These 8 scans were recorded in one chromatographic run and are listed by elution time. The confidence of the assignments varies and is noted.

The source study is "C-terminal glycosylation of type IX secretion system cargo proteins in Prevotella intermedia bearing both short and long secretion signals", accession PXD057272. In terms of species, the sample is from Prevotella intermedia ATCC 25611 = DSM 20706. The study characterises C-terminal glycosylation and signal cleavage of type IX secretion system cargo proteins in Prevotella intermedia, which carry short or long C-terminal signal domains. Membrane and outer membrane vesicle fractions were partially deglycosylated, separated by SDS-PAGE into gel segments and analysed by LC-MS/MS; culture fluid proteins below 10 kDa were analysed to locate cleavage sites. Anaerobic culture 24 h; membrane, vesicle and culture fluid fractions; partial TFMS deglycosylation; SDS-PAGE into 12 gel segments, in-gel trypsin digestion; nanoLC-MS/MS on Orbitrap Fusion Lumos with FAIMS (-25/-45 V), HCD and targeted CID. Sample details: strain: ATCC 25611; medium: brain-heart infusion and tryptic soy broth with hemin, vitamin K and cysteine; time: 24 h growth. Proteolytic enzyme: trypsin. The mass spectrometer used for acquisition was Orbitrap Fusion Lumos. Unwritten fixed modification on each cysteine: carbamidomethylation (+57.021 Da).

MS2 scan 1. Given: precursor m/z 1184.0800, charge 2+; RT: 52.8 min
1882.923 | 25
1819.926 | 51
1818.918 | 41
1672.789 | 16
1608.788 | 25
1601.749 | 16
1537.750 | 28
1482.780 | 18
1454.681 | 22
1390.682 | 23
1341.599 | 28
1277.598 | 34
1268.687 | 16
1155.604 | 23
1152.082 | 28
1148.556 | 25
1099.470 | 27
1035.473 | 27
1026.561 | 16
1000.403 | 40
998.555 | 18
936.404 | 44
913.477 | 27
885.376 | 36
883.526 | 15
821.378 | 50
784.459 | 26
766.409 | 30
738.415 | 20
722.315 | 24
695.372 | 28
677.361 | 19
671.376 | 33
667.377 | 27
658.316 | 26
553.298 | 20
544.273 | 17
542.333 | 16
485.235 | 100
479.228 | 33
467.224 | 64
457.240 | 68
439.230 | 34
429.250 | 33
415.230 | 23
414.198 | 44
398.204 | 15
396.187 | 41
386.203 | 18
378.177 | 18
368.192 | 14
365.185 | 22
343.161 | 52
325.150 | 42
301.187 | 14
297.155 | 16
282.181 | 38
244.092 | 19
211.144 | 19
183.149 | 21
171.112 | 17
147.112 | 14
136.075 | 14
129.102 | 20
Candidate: (+42.01)-KGDAAPIAFIELVDYNENM(+15.99)AK (fairly confident, 90%)
Labelled peaks:
1882.923 | 25 <y16>
1819.926 | 51 <y16-CH4SO isotope>
1818.918 | 41 <y16-CH4SO>
1672.789 | 16 <y14>
1608.788 | 25 <y14-CH4SO>
1601.749 | 16 <y13>
1537.750 | 28 <y13-CH4SO>
1482.780 | 18 <b14>
1454.681 | 22 <y12>
1390.682 | 23 <y12-CH4SO>
1341.599 | 28 <y11>
1277.598 | 34 <y11-CH4SO>
1268.687 | 16 <b12>
1155.604 | 23 <b11>
1152.082 | 28 <parent-CH4SO²⁺>
1148.556 | 25 <y10-CH4SO>
1099.470 | 27 <y9>
1035.473 | 27 <y9-CH4SO>
1026.561 | 16 <b10>
1000.403 | 40 <y8>
998.555 | 18 <unknown>
936.404 | 44 <y8-CH4SO>
913.477 | 27 <b9>
885.376 | 36 <y7>
883.526 | 15 <unknown>
821.378 | 50 <y7-CH4SO>
784.459 | 26 <unknown>
766.409 | 30 <b8>
738.415 | 20 <a8>
722.315 | 24 <y6>
695.372 | 28 <b7>
677.361 | 19 <b7-H2O>
671.376 | 33 <internal-PIAFIE>
667.377 | 27 <a7>
658.316 | 26 <y6-CH4SO>
553.298 | 20 <unknown>
544.273 | 17 <y5-CH4SO>
542.333 | 16 <internal-PIAFI>
485.235 | 100 <b5>
479.228 | 33 <y4>
467.224 | 64 <b5-H2O>
457.240 | 68 <a5>
439.230 | 34 <unknown>
429.250 | 33 <internal-PIAF>
415.230 | 23 <y4-CH4SO>
414.198 | 44 <b4>
398.204 | 15 <unknown>
396.187 | 41 <b4-H2O>
386.203 | 18 <a4>
378.177 | 18 <unknown>
368.192 | 14 <unknown>
365.185 | 22 <y3>
343.161 | 52 <b3>
325.150 | 42 <b3-H2O>
301.187 | 14 <y3-CH4SO>
297.155 | 16 <unknown>
282.181 | 38 <internal-API>
244.092 | 19 <internal-NE>
211.144 | 19 <internal-PI>
183.149 | 21 <internal-PI-CO>
171.112 | 17 <b1>
147.112 | 14 <y1>
136.075 | 14 <immonium Y>
129.102 | 20 <y1-H2O>

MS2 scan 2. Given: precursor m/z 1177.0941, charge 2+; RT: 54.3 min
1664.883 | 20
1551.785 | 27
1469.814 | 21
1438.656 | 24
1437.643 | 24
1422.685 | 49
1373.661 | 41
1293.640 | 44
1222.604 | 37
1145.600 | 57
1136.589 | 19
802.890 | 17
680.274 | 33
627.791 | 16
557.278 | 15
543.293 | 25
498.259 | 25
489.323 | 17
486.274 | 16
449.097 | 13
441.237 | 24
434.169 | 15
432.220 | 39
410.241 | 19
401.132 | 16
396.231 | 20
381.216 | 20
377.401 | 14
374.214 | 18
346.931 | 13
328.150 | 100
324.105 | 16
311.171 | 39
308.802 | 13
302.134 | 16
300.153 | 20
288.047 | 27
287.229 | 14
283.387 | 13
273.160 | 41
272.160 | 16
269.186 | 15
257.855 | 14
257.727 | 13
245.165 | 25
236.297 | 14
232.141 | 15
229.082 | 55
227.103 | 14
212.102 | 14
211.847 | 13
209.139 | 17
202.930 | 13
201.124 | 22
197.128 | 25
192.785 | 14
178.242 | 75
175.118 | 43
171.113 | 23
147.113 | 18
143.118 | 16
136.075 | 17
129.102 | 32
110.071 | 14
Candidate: (+26.02)-VFVNGM(+15.99)LKEAAGSVFTLDAEGR (doubtful, 35%); or none of these (leaning, 65%)
Labelled peaks:
1664.883 | 20 <unknown>
1551.785 | 27 <unknown>
1469.814 | 21 <unknown>
1438.656 | 24 <unknown>
1437.643 | 24 <unknown>
1422.685 | 49 <y14>
1373.661 | 41 <unknown>
1293.640 | 44 <y13>
1222.604 | 37 <y12>
1145.600 | 57 <unknown>
1136.589 | 19 <unknown>
802.890 | 17 <unknown>
680.274 | 33 <unknown>
627.791 | 16 <unknown>
557.278 | 15 <unknown>
543.293 | 25 <b5>
498.259 | 25 <unknown>
489.323 | 17 <unknown>
486.274 | 16 <b4>
449.097 | 13 <unknown>
441.237 | 24 <unknown>
434.169 | 15 <unknown>
432.220 | 39 <y4>
410.241 | 19 <unknown>
401.132 | 16 <unknown>
396.231 | 20 <unknown>
381.216 | 20 <unknown>
377.401 | 14 <unknown>
374.214 | 18 <unknown>
346.931 | 13 <unknown>
328.150 | 100 <unknown>
324.105 | 16 <unknown>
311.171 | 39 <unknown>
308.802 | 13 <unknown>
302.134 | 16 <unknown>
300.153 | 20 <internal-LDA>
288.047 | 27 <unknown>
287.229 | 14 <unknown>
283.387 | 13 <unknown>
273.160 | 41 <b2>
272.160 | 16 <unknown>
269.186 | 15 <unknown>
257.855 | 14 <unknown>
257.727 | 13 <unknown>
245.165 | 25 <a2>
236.297 | 14 <unknown>
232.141 | 15 <y2>
229.082 | 55 <unknown>
227.103 | 14 <unknown>
212.102 | 14 <unknown>
211.847 | 13 <unknown>
209.139 | 17 <unknown>
202.930 | 13 <unknown>
201.124 | 22 <unknown>
197.128 | 25 <unknown>
192.785 | 14 <unknown>
178.242 | 75 <unknown>
175.118 | 43 <y1>
171.113 | 23 <unknown>
147.113 | 18 <unknown>
143.118 | 16 <unknown>
136.075 | 17 <unknown>
129.102 | 32 <unknown>
110.071 | 14 <unknown>

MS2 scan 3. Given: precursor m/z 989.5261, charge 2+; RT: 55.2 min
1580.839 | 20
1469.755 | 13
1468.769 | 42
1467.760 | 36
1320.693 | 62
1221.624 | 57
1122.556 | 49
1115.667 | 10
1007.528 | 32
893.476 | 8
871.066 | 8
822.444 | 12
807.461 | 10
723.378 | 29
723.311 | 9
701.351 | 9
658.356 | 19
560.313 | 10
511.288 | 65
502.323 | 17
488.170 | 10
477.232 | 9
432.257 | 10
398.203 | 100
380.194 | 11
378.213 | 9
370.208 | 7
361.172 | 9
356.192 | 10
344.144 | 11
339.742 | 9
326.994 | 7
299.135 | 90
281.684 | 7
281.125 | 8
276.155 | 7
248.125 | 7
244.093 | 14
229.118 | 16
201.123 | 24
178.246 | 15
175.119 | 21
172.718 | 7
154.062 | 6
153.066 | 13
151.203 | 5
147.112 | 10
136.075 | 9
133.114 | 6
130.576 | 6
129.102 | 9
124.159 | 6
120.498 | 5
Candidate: (+42.01)-AGQVLFVVDNAVYQSAVR (fairly confident, 85%); or none of these (doubtful, 15%)
Labelled peaks:
1580.839 | 20 <y14>
1469.755 | 13 <unknown>
1468.769 | 42 <y13 isotope>
1467.760 | 36 <y13>
1320.693 | 62 <y12>
1221.624 | 57 <y11>
1122.556 | 49 <y10>
1115.667 | 10 <unknown>
1007.528 | 32 <y9>
893.476 | 8 <y8>
871.066 | 8 <unknown>
822.444 | 12 <y7>
807.461 | 10 <unknown>
723.378 | 29 <y6>
723.311 | 9 <unknown>
701.351 | 9 <unknown>
658.356 | 19 <b6>
560.313 | 10 <y5>
511.288 | 65 <b5>
502.323 | 17 <unknown>
488.170 | 10 <unknown>
477.232 | 9 <unknown>
432.257 | 10 <y4>
398.203 | 100 <b4>
380.194 | 11 <b4-H2O>
378.213 | 9 <unknown>
370.208 | 7 <a4>
361.172 | 9 <unknown>
356.192 | 10 <unknown>
344.144 | 11 <unknown>
339.742 | 9 <unknown>
326.994 | 7 <unknown>
299.135 | 90 <b3>
281.684 | 7 <unknown>
281.125 | 8 <b3-H2O>
276.155 | 7 <unknown>
248.125 | 7 <unknown>
244.093 | 14 <unknown>
229.118 | 16 <unknown>
201.123 | 24 <unknown>
178.246 | 15 <unknown>
175.119 | 21 <y1>
172.718 | 7 <unknown>
154.062 | 6 <unknown>
153.066 | 13 <b2-H2O>
151.203 | 5 <unknown>
147.112 | 10 <unknown>
136.075 | 9 <immonium Y>
133.114 | 6 <unknown>
130.576 | 6 <unknown>
129.102 | 9 <unknown>
124.159 | 6 <unknown>
120.498 | 5 <unknown>

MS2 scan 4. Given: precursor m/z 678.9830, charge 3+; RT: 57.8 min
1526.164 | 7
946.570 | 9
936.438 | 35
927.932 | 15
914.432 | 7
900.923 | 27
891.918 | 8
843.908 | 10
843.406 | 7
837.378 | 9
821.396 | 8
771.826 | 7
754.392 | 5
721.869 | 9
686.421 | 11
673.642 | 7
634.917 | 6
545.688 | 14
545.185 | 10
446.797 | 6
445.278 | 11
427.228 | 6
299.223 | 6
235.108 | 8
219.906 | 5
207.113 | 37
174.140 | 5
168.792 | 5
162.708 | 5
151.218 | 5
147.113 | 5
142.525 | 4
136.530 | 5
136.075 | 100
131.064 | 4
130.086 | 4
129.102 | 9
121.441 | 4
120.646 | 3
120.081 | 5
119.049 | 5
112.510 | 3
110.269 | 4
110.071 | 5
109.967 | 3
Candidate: YADNETLEDFILQAGGLK, carrying a calcium ion in place of two protons (+37.947 Da) at an undetermined site (tentative, 40%); or none of these (tentative, 60%)
Labelled peaks:
1526.164 | 7 <unknown>
946.570 | 9 <y9>
936.438 | 35 <y17²⁺>
927.932 | 15 <y17-NH3²⁺>
914.432 | 7 <unknown>
900.923 | 27 <y16²⁺>
891.918 | 8 <y16-H2O²⁺>
843.908 | 10 <y15²⁺ isotope>
843.406 | 7 <y15²⁺>
837.378 | 9 <unknown>
821.396 | 8 <unknown>
771.826 | 7 <unknown>
754.392 | 5 <unknown>
721.869 | 9 <y13²⁺>
686.421 | 11 <y7>
673.642 | 7 <unknown>
634.917 | 6 <unknown>
545.688 | 14 <unknown>
545.185 | 10 <unknown>
446.797 | 6 <unknown>
445.278 | 11 <y5>
427.228 | 6 <unknown>
299.223 | 6 <unknown>
235.108 | 8 <b2>
219.906 | 5 <unknown>
207.113 | 37 <a2>
174.140 | 5 <unknown>
168.792 | 5 <unknown>
162.708 | 5 <unknown>
151.218 | 5 <unknown>
147.113 | 5 <y1>
142.525 | 4 <unknown>
136.530 | 5 <unknown>
136.075 | 100 <immonium Y>
131.064 | 4 <unknown>
130.086 | 4 <y1-NH3>
129.102 | 9 <y1-H2O>
121.441 | 4 <unknown>
120.646 | 3 <unknown>
120.081 | 5 <immonium F>
119.049 | 5 <unknown>
112.510 | 3 <unknown>
110.269 | 4 <unknown>
110.071 | 5 <unknown>
109.967 | 3 <unknown>

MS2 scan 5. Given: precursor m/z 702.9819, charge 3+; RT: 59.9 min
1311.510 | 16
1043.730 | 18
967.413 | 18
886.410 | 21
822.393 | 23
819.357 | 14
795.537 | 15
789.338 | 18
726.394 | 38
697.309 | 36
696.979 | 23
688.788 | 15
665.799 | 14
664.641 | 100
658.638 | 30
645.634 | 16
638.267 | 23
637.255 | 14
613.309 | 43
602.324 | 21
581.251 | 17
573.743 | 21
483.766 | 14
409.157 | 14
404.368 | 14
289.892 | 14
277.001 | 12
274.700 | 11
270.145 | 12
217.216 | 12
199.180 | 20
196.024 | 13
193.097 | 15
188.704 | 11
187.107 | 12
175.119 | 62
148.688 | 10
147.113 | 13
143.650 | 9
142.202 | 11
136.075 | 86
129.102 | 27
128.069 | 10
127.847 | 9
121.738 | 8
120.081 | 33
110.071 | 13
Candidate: not identified

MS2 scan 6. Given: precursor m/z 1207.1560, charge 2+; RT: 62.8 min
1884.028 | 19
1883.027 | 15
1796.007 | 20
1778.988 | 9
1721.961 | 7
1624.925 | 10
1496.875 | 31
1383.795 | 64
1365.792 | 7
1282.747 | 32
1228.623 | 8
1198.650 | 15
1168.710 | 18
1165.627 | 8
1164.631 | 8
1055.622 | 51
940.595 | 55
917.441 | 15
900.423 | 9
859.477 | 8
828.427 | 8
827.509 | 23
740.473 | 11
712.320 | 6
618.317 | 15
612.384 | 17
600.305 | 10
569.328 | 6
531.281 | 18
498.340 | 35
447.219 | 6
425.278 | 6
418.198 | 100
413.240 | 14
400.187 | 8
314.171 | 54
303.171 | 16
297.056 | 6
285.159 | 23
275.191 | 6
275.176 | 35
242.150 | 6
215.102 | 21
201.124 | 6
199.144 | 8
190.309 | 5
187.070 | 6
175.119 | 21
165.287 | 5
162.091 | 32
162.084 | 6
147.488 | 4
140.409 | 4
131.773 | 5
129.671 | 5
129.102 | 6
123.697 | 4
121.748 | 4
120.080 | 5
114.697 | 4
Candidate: (+42.01)-FLDLSGNQLTNIDLSKNPLLR (leaning, 80%); or none of these (doubtful, 20%)
Labelled peaks:
1884.028 | 19 <y17 isotope>
1883.027 | 15 <y17>
1796.007 | 20 <y16>
1778.988 | 9 <y16-NH3>
1721.961 | 7 <y15-NH3>
1624.925 | 10 <y14>
1496.875 | 31 <y13>
1383.795 | 64 <y12>
1365.792 | 7 <y12-H2O>
1282.747 | 32 <y11>
1228.623 | 8 <unknown>
1198.650 | 15 <parent-NH3²⁺>
1168.710 | 18 <y10>
1165.627 | 8 <unknown>
1164.631 | 8 <unknown>
1055.622 | 51 <y9>
940.595 | 55 <y8>
917.441 | 15 <b8>
900.423 | 9 <unknown>
859.477 | 8 <unknown>
828.427 | 8 <unknown>
827.509 | 23 <y7>
740.473 | 11 <y6>
712.320 | 6 <unknown>
618.317 | 15 <b5>
612.384 | 17 <y5>
600.305 | 10 <b5-H2O>
569.328 | 6 <unknown>
531.281 | 18 <b4>
498.340 | 35 <y4>
447.219 | 6 <unknown>
425.278 | 6 <unknown>
418.198 | 100 <b3>
413.240 | 14 <unknown>
400.187 | 8 <b3-H2O>
314.171 | 54 <unknown>
303.171 | 16 <b2>
297.056 | 6 <unknown>
285.159 | 23 <b2-H2O>
275.191 | 6 <unknown>
275.176 | 35 <a2>
242.150 | 6 <internal-QL>
215.102 | 21 <unknown>
201.124 | 6 <internal-LS>
199.144 | 8 <unknown>
190.309 | 5 <unknown>
187.070 | 6 <unknown>
175.119 | 21 <y1>
165.287 | 5 <unknown>
162.091 | 32 <a1>
162.084 | 6 <unknown>
147.488 | 4 <unknown>
140.409 | 4 <unknown>
131.773 | 5 <unknown>
129.671 | 5 <unknown>
129.102 | 6 <unknown>
123.697 | 4 <unknown>
121.748 | 4 <unknown>
120.080 | 5 <immonium F>
114.697 | 4 <unknown>

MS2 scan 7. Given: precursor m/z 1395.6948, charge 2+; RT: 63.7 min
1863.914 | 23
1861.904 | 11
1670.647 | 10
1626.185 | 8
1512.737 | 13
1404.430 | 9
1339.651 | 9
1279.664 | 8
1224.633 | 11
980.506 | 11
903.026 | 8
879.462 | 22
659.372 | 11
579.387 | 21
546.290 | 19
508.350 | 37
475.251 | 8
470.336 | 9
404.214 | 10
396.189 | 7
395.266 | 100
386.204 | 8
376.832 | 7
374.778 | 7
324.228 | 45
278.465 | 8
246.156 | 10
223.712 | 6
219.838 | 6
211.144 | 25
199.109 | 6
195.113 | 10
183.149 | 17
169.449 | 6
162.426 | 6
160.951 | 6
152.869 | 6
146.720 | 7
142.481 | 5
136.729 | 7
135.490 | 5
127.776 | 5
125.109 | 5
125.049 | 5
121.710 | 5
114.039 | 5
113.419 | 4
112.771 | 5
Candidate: (+26.02)-ALIALAGEANDDVTADLMTGYIAAQEK (fairly confident, 90%)
Labelled peaks:
1863.914 | 23 <unknown>
1861.904 | 11 <unknown>
1670.647 | 10 <unknown>
1626.185 | 8 <unknown>
1512.737 | 13 <unknown>
1404.430 | 9 <unknown>
1339.651 | 9 <y12>
1279.664 | 8 <b13>
1224.633 | 11 <y11>
980.506 | 11 <y9>
903.026 | 8 <unknown>
879.462 | 22 <y8>
659.372 | 11 <y6>
579.387 | 21 <b6>
546.290 | 19 <y5>
508.350 | 37 <b5>
475.251 | 8 <y4>
470.336 | 9 <unknown>
404.214 | 10 <y3>
396.189 | 7 <unknown>
395.266 | 100 <b4>
386.204 | 8 <y3-H2O>
376.832 | 7 <unknown>
374.778 | 7 <unknown>
324.228 | 45 <b3>
278.465 | 8 <unknown>
246.156 | 10 <unknown>
223.712 | 6 <unknown>
219.838 | 6 <unknown>
211.144 | 25 <b2>
199.109 | 6 <unknown>
195.113 | 10 <unknown>
183.149 | 17 <a2>
169.449 | 6 <unknown>
162.426 | 6 <unknown>
160.951 | 6 <unknown>
152.869 | 6 <unknown>
146.720 | 7 <unknown>
142.481 | 5 <unknown>
136.729 | 7 <unknown>
135.490 | 5 <unknown>
127.776 | 5 <unknown>
125.109 | 5 <unknown>
125.049 | 5 <unknown>
121.710 | 5 <unknown>
114.039 | 5 <unknown>
113.419 | 4 <unknown>
112.771 | 5 <unknown>

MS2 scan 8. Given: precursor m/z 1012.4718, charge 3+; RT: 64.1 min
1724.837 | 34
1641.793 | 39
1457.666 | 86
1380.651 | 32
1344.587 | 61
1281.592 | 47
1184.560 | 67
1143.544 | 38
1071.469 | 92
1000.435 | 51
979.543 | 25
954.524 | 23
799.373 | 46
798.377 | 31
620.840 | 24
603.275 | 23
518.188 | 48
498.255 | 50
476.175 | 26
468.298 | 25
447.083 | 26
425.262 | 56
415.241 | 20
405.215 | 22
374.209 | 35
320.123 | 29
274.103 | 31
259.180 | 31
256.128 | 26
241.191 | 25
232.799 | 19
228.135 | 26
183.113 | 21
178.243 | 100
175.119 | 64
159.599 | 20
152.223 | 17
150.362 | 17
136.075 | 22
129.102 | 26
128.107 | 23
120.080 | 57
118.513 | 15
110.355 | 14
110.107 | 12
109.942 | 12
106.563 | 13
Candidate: ESGFDITPASEIM(+15.99)AILCLASDEEDLHR (fairly confident, 85%); or ESGFDITP(+15.99)ASEIMAILCLASDEEDLHR (doubtful, 5%)
The fragments leave the site open.
Labelled peaks for the first candidate:
1724.837 | 34 <y15-CH4SO>
1641.793 | 39 <y14>
1457.666 | 86 <y12>
1380.651 | 32 <unknown>
1344.587 | 61 <y11>
1281.592 | 47 <unknown>
1184.560 | 67 <y10>
1143.544 | 38 <y20²⁺>
1071.469 | 92 <y9>
1000.435 | 51 <y8>
979.543 | 25 <unknown>
954.524 | 23 <unknown>
799.373 | 46 <unknown>
798.377 | 31 <y6>
620.840 | 24 <unknown>
603.275 | 23 <unknown>
518.188 | 48 <b5-H2O>
498.255 | 50 <internal-PASEI>
476.175 | 26 <unknown>
468.298 | 25 <unknown>
447.083 | 26 <unknown>
425.262 | 56 <y3>
415.241 | 20 <unknown>
405.215 | 22 <unknown>
374.209 | 35 <unknown>
320.123 | 29 <internal-GFD>
274.103 | 31 <b3>
259.180 | 31 <unknown>
256.128 | 26 <internal-PAS>
241.191 | 25 <unknown>
232.799 | 19 <unknown>
228.135 | 26 <unknown>
183.113 | 21 <unknown>
178.243 | 100 <unknown>
175.119 | 64 <y1>
159.599 | 20 <unknown>
152.223 | 17 <unknown>
150.362 | 17 <unknown>
136.075 | 22 <unknown>
129.102 | 26 <unknown>
128.107 | 23 <unknown>
120.080 | 57 <immonium F>
118.513 | 15 <unknown>
110.355 | 14 <unknown>
110.107 | 12 <unknown>
109.942 | 12 <unknown>
106.563 | 13 <unknown>